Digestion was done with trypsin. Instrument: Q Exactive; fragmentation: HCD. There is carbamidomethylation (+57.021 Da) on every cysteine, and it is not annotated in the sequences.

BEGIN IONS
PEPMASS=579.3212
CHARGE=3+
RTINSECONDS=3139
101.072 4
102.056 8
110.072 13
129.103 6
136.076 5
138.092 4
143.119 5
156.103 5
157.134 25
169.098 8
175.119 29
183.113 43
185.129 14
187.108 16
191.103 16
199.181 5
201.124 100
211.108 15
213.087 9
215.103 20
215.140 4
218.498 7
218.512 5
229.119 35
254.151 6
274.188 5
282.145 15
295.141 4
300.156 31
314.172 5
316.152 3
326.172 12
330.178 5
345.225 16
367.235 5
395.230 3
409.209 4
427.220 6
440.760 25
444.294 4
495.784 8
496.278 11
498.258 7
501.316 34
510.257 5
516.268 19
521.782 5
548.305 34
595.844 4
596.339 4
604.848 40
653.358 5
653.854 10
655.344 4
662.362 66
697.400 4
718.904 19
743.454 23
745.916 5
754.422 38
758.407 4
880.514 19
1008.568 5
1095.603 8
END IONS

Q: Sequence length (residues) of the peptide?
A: Its length is 15 residues.

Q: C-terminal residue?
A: The residue is arginine (R).

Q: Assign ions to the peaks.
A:
175.119  y1 +R
274.188  y2 +V
345.225  y3 +A
444.294  y4 +V
501.316  y5 +G
743.454  y6 +K[GG]
880.514  y7 +H
440.760  y7++
1008.568  y8 +Q
1095.603  y9 +S
548.305  y9++
604.848  y10++ +L
662.362  y11++ +D
718.904  y12++ +L
754.422  y13++ +A
229.119  b2 +EV
300.156  b3 +A
496.278  y8-NH3++
595.844  y10-H2O++
596.339  y10-NH3++
653.358  y11-H2O++
653.854  y11-NH3++
745.916  y13-NH3++
211.108  b2-H2O
282.145  b3-H2O
395.230  b4-H2O
510.257  b5-H2O
102.056  a1
201.124  a2
157.134  int(AL-CO)
185.129  int(AL)
316.152  int(DLS)
101.072  immonium Q
110.072  immonium H

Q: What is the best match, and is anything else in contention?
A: EVALDLSQHK[GG]GVAVR, very high, 99%

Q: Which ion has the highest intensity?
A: It is a2 at m/z 201.124: the first 2 residues (EV), charge 1+, minus CO.